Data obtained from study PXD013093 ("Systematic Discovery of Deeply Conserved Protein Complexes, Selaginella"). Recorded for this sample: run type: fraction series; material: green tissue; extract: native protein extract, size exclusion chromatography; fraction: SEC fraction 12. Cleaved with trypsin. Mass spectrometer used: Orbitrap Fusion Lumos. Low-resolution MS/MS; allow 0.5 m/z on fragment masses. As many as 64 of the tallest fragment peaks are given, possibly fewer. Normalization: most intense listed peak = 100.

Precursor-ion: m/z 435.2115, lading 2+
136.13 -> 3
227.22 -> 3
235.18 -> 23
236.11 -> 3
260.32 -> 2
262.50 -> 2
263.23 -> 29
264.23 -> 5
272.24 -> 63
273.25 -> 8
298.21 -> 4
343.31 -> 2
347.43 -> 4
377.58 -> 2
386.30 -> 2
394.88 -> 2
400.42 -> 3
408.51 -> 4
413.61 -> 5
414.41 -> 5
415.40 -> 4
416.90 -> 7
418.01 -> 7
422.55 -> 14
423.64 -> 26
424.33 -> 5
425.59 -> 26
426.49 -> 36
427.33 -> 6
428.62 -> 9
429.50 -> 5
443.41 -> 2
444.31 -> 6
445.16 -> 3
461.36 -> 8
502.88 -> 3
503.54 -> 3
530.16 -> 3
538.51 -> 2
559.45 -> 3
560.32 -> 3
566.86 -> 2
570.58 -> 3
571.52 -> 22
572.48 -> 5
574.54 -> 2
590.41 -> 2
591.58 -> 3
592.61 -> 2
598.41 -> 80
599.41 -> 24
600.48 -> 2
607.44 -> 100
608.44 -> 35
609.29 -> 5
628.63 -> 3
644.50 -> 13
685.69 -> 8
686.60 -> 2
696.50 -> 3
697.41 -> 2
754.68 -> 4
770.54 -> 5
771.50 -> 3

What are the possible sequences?
VYYGDPR
Confidence in the match: fairly confident, 85%

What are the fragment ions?
607.44 -> y5; 598.41 -> b5; 272.24 -> y2; 608.44 -> y5 M+1; 263.23 -> b2; 599.41 -> b5 M+1; 235.18 -> a2; 444.31 -> y4; 770.54 -> y6; 771.50 -> y6 M+1; 136.13 -> imm Y; 590.41 -> y5-NH3

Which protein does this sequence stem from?
UspA domain-containing protein (SELMODRAFT_155902, D8RRV6), residues 103 to 109.

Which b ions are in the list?
b2 and b5.

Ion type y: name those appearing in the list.
y2, y4, y5 and y6.